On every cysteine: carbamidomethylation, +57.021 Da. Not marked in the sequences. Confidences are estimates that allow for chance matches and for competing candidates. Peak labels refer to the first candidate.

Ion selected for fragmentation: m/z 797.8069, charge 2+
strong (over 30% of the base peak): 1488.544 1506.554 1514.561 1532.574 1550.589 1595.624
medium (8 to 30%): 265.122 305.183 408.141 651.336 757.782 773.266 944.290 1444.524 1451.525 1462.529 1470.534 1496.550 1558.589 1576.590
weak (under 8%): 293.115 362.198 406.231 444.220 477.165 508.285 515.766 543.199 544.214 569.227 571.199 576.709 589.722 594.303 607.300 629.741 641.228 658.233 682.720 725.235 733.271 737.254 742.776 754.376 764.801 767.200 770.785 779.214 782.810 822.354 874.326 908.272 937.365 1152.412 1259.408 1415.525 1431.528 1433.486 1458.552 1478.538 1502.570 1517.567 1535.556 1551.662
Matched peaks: none
Best hit: unassigned
Precursor neutral mass: 1593.599 Da

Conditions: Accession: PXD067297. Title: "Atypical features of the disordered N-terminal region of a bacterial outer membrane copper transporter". Biological source: Caulobacter vibrioides NA1000. Sample details: strain: NA1000; medium: PYE. Cleaved with trypsin. Measurements were performed with timsTOF Pro as the instrument.